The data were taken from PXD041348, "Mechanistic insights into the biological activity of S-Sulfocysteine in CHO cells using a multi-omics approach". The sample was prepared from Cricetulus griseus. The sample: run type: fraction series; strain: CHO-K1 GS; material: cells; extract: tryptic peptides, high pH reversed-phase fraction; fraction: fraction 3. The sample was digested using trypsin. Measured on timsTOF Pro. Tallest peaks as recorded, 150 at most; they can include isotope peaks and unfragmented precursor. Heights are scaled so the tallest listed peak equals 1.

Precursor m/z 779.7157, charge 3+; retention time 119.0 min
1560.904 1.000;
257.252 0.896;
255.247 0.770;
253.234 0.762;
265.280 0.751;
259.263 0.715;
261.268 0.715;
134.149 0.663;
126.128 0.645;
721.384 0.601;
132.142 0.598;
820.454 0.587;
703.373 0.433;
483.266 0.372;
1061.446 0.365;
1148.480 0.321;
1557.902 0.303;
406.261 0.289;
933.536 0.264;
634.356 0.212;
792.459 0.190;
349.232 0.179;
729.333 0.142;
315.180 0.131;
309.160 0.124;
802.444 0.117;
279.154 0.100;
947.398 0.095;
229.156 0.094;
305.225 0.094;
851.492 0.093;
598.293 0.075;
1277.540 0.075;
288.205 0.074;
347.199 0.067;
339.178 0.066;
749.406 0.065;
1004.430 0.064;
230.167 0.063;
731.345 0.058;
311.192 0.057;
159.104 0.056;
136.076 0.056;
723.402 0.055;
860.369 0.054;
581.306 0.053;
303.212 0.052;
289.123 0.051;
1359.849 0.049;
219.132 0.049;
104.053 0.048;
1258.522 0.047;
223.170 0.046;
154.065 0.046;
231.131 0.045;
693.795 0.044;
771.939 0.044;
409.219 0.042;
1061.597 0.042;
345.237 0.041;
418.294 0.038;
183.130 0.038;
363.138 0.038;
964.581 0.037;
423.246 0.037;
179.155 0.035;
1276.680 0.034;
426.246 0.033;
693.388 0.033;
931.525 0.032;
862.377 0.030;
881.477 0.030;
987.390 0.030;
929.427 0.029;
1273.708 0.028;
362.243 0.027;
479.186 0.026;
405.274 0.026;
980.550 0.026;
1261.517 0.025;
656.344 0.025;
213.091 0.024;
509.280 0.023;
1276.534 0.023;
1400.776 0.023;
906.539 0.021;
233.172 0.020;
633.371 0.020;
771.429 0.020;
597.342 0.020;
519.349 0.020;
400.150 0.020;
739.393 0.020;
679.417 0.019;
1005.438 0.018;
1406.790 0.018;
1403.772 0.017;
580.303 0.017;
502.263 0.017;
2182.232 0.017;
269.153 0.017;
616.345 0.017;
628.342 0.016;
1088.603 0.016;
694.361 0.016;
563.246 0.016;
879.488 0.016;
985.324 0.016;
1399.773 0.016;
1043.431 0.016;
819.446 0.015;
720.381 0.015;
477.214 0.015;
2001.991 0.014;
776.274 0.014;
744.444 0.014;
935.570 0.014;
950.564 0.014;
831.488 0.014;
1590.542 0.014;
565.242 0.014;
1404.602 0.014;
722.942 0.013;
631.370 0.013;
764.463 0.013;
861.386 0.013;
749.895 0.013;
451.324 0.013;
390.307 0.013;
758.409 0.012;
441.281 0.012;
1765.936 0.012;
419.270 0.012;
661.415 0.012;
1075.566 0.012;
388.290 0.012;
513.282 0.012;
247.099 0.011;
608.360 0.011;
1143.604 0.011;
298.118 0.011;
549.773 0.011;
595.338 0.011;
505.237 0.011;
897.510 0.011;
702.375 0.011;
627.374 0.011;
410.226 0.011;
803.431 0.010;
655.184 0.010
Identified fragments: {"104.053": "imm M", "126.128": "reporter", "132.142": "reporter", "134.149": "reporter", "406.261": "b1", "409.219": "y4-NH3", "410.226": "y4-NH3 M+1", "426.246": "y4", "483.266": "y5", "598.293": "y6", "616.345": "b3-H2O", "634.356": "b3", "656.344": "internal-PMSVLQ", "693.388": "a4", "693.795": "y14-H2O 2+", "703.373": "b4-H2O", "721.384": "b4", "729.333": "y7", "792.459": "a5", "802.444": "b5-H2O", "820.454": "b5", "860.369": "y8", "933.536": "b6", "947.398": "y9", "987.390": "y10-NH3", "1004.430": "y10", "1005.438": "y10 M+1", "1043.431": "y11-H2O", "1061.446": "y11", "1061.597": "b7", "1148.480": "y12", "1258.522": "y13-H2O", "1276.534": "y13", "1276.680": "b9", "1404.602": "y14"}
Sequences that fit: {"(+304.21)-TPMSVLQQSGGSMMDGPGPR": "99%"}
Molecular formula: C90[13C]7H162N26[15N]2O32S3
Calculated mass: 2336.1248 Da